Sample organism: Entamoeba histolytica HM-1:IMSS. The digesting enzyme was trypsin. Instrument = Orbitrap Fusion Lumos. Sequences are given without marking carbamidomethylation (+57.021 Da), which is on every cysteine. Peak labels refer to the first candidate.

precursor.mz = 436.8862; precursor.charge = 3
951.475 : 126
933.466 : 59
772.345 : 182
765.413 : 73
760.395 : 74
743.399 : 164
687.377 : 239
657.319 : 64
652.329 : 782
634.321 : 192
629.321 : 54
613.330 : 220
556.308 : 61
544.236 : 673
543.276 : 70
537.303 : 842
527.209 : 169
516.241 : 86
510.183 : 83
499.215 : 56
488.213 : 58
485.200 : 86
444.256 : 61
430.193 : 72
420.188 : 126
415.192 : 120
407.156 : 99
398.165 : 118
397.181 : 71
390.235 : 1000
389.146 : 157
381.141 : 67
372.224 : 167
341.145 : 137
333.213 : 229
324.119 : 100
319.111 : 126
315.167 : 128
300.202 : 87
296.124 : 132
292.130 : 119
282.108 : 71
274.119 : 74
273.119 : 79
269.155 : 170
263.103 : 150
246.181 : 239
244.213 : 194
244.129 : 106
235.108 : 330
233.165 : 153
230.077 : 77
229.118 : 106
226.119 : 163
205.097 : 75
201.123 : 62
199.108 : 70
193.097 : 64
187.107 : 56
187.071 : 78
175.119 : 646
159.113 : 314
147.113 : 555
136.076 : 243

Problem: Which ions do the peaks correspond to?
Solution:
147.113	y1 +K
246.181	y2 +V
333.213	y3 +S
390.235	y4 +G
537.303	y5 +F
269.155	y5 2+
652.329	y6 +D
765.413	y7 +I
951.475	y9 +GE
230.077	b2 +ND
415.192	b4 +KG
544.236	b5 +E
657.319	b6 +I
772.345	b7 +D
372.224	y4-H2O
187.107	y4-NH3 2+
634.321	y6-H2O
933.466	y9-H2O
341.145	b3-NH3
397.181	b4-H2O
398.165	b4-NH3
527.209	b5-NH3
516.241	a5
629.321	a6
187.071	int(GE)
201.123	int(ID-CO)
205.097	int(FG)
229.118	int(ID)
235.108	int(DF-CO)
244.129	int(DK)
263.103	int(DF)
274.119	int(FGS-H2O)
292.130	int(FGS)
315.167	int(KGE)
407.156	int(DFGS)
430.193	int(DKGE)

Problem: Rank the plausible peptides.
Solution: NDKGEIDFGSVK (0.99)

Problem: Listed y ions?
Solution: y1, y2, y3, y4, y5, y6, y7 and y9.

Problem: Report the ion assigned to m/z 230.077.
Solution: m/z 230.077 = b2; the first 2 residues (ND), charge 1+.